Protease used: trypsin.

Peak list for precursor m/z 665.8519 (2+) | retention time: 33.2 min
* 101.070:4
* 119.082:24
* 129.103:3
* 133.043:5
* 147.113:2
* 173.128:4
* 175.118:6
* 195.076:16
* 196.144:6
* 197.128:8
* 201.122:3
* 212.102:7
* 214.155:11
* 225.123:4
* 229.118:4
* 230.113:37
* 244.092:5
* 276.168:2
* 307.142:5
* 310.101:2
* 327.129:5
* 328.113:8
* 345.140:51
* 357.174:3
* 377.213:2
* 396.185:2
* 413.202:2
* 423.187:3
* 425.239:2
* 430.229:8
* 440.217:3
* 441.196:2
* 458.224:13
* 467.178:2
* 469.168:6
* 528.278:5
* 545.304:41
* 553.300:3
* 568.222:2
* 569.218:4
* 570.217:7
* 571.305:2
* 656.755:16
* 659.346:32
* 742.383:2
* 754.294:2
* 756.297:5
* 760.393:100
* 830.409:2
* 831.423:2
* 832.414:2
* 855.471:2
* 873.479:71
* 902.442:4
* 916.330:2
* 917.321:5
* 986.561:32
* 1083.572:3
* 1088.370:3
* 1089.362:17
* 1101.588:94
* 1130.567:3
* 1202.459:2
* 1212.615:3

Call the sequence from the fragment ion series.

Neutral precursor mass: 1329.689 Da, from m/z 665.8519 at charge 2+.

The y ions, taken from the C-terminus, build up from water plus a proton (19.018):
y1 175.118: +156.100 = R
y2 276.168: +101.050 = T
y3 377.213: +101.045 = T
y5 545.304: +168.091 = a gap that fits A + P (order open)
y6 659.346: +114.042 = N
y7 760.393: +101.047 = T
y8 873.479: +113.086 = L/I
y9 986.561: +113.082 = L/I
y10 1101.588: +115.027 = D
Gap from the last y ion to MH+: 229.11 = a gap that fits Q + T (order open)

b ions: N-terminus first, starting mass one proton (1.007):
b2 230.113: +229.106 = a gap that fits Q + T (order open)
b3 345.140: +115.027 = D
b4 458.224: +113.084 = L/I
b5 571.305: +113.081 = L/I

The steps fix [gap 229.106]DLLTN[gap 168.091]TTR, where a mass stands for residues that they leave open. Any L could be I.

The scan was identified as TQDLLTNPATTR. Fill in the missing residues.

TQ accounts for the 229.106 gap (calc. 229.106).
PA accounts for the 168.091 gap (calc. 168.090).
Total: 1329.689 Da calculated, 1329.689 Da from the precursor.

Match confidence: 99%
Assignments:
- immonium Q, 101.070
- y1, 175.118
- int DL-CO, 201.122
- b2-H2O, 212.102
- int DL, 229.118
- b2, 230.113
- int QD, 244.092
- y2, 276.168
- b3-H2O, 327.129
- b3-NH3, 328.113
- b3, 345.140
- int QDL, 357.174
- y3, 377.213
- a4, 430.229
- b4-H2O, 440.217
- b4-NH3, 441.196
- b4, 458.224
- y5-NH3, 528.278
- y5, 545.304
- b5-H2O, 553.300
- b5, 571.305
- y6, 659.346
- y7-H2O, 742.383
- y7, 760.393
- y8-H2O, 855.471
- y8, 873.479
- y9, 986.561
- y10-H2O, 1083.572
- y10, 1101.588
- y11-NH3, 1212.615